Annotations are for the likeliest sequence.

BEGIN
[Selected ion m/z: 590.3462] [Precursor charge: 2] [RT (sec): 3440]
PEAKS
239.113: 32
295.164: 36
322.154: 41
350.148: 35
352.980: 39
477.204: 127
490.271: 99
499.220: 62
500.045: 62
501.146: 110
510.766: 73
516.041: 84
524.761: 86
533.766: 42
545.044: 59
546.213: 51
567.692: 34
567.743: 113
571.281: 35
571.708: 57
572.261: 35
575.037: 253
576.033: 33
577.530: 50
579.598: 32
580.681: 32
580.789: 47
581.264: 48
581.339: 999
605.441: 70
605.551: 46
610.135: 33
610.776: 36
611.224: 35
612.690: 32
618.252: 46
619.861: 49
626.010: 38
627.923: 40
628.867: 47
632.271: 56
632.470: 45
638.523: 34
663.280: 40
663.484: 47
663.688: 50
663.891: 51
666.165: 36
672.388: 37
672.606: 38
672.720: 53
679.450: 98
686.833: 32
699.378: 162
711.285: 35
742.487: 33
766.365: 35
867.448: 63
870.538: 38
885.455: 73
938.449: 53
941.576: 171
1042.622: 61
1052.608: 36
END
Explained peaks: 239.11 (b2) | 581.34 (parent-18^2) | 870.54 (y7) | 941.58 (y8) | 1042.62 (y9)
Putative peptide: HTAQIEIVRL (highly likely)
Modified residues: none
Formula: C52H90N16O15
Calculated monoisotopic mass: 1178.6772 Da
Source protein: Inositol 1,4,5-trisphosphate-gated calcium channel ITPR1 (ITPR1, Q14643)
Position in protein: 2200-2209
Organism: Homo sapiens
Measured neutral mass: 1178.678 Da

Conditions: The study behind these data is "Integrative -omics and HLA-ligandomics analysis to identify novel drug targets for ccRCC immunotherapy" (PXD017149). Species: Homo sapiens. Experimental condition: material: tumor tissue; clinical group: clear cell renal cell carcinoma; extract: HLA class I peptides (W6/32 immunoprecipitation). No protease was used to prepare these peptides. Fragmentation was carried out by CID, with LTQ Orbitrap as the instrument.